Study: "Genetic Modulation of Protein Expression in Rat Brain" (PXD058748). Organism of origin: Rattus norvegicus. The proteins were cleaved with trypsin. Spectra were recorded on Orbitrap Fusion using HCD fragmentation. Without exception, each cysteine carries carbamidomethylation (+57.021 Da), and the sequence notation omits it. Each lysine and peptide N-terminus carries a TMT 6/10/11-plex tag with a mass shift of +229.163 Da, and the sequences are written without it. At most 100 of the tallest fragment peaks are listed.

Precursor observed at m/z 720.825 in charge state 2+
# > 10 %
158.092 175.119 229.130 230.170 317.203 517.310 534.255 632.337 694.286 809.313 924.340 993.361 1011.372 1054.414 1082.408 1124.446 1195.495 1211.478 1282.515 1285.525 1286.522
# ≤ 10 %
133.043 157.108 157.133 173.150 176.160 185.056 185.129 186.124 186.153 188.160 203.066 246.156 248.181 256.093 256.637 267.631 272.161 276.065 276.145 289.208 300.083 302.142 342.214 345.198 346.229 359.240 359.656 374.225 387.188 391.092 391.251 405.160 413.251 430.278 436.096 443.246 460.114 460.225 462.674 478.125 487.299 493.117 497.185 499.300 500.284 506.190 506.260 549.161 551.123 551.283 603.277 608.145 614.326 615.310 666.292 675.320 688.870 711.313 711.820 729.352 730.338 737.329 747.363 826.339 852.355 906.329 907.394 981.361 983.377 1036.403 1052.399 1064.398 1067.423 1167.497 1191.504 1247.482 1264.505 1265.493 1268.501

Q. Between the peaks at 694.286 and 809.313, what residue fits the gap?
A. A difference of 115.027 is observed; it matches aspartate (D), residue mass 115.027.

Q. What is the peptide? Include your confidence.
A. SGCCDDSALAR, near certain

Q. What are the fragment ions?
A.
imm(C(cam))	133.04
y1-H2O	157.11
int AL-CO	157.13
y1-NH3	158.09
y1	175.12
int DS-H2O	185.06
int AL	185.13
int DS	203.07
y2-NH3	229.13
whole tag	230.17
y2	246.16
int SAL	272.16
int CD	276.07
a1	289.21
b1	317.20
y3-NH3	342.21
a2	346.23
y3	359.24
b2	374.23
int DSAL	387.19
int CDD	391.09
y4-NH3	413.25
y4	430.28
int CCD	436.10
int CDDS	478.13
int GCCD	493.12
y5-H2O	499.30
y5-NH3	500.28
a3	506.26
y5	517.31
b3	534.26
int CCDD	551.12
y6-H2O	614.33
y6-NH3	615.31
y6	632.34
a4	666.29
b4	694.29
p-H2O 2+	711.82
y7-H2O	729.35
y7-NH3	730.34
y7	747.36
b5	809.31
b6-H2O	906.33
y8	907.39
b6	924.34
a7	983.38
b7-H2O	993.36
b7	1011.37
a8	1054.41
b8-H2O	1064.40
y9	1067.42
b8	1082.41
y10	1124.45
a9	1167.50
b9	1195.50

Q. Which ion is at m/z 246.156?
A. The ion at m/z 246.156 is y2, corresponding to the last 2 residues (AR), charge 1+.

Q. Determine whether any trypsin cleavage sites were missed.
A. Zero.

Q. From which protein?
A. Calmodulin regulated spectrin-associated protein family, member 3 (Camsap3, A0A8I6AHT4), residues 1052 to 1062.

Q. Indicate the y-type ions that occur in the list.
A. y1, y2, y3, y4, y5, y6, y7, y8, y9 and y10.